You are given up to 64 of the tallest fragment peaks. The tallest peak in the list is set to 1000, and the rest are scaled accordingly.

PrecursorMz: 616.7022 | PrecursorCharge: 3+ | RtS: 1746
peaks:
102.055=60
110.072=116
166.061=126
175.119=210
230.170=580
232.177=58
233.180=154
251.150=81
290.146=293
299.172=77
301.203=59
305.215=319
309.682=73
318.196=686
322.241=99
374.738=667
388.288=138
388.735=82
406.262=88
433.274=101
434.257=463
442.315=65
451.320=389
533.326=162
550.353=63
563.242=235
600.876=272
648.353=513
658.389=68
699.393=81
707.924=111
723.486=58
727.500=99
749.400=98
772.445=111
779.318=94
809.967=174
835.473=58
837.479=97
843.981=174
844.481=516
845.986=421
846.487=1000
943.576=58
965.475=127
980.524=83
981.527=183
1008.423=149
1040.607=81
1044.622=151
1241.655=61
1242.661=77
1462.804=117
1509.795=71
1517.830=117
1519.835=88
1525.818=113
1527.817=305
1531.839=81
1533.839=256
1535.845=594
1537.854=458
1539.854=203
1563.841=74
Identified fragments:
ion	m/z
immonium E	102.06
tag ion	305.22
a1	406.26
b1	434.26
y2^2	442.32
y1	451.32
b2	533.33
y4^2	550.35
y5^2	600.88
b3	648.35
y6^2	658.39
b7^2	699.39
y7^2	707.92
b4	749.40
b6	965.48
Call: (+304.21)-EVDTSEK(+304.21)K(+304.21), probability 0.99
Monoisotopic mass: 1847.0822 Da
Precursor error: +1.4 ppm
Backbone bonds with an ion: 6 of 7
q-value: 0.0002
From protein: Nucleobindin-1 (NUCB1, Q02818)
Protein's organism: Homo sapiens

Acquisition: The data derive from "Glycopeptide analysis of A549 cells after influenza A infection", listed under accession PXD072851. Enzyme used for proteolysis: trypsin. Method used for fragmentation: HCD.